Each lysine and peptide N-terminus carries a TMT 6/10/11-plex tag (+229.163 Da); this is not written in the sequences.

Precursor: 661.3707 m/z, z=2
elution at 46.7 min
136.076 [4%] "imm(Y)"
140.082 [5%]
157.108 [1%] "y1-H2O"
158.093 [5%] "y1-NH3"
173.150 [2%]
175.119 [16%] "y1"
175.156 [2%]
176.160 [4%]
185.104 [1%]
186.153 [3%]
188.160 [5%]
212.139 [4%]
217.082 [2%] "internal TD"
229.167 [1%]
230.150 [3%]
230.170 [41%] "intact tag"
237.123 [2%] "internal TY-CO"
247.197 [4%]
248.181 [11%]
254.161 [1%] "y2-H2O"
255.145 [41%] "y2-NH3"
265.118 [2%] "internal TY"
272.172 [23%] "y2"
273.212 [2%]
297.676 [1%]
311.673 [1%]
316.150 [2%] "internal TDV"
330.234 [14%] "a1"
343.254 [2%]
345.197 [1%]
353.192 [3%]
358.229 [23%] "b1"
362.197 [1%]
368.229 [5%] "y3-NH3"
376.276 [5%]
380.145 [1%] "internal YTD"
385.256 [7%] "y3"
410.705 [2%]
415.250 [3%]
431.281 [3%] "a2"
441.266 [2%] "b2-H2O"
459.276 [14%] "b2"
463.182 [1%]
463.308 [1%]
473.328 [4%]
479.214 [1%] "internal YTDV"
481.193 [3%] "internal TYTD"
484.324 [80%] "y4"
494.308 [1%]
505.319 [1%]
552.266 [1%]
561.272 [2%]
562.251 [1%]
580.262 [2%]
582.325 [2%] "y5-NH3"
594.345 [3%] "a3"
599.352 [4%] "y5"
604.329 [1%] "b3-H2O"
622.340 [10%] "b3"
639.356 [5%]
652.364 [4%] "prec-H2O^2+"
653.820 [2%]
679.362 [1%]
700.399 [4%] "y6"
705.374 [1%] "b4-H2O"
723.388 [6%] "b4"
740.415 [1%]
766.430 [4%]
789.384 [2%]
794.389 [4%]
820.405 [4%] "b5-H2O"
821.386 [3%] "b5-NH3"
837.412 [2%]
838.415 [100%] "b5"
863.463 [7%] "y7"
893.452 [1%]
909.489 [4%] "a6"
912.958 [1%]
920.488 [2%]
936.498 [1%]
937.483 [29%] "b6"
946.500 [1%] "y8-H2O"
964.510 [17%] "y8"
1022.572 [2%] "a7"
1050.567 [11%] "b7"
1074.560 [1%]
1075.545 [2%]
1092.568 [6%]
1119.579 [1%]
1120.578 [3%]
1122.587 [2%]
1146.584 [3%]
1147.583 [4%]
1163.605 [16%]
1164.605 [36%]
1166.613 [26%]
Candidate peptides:
1. QTYTDVLPR	0.99
Molecular formula: C56[13C]4H97N14[15N]O18; Calculated monoisotopic mass: 1320.7241 Da; Error: +2.1 ppm; Backbone bonds with an ion: 8 of 8; Order taken from the database: none

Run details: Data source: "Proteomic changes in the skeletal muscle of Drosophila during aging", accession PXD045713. Organism of origin: Drosophila melanogaster. The sample: run type: fraction series; strain: w1118; material: thorax (skeletal muscle), male; mixed conditions: age 1 week and 8 weeks; fraction: 15. For digestion, trypsin was used. Instrument: Orbitrap Fusion (fragmentation by HCD).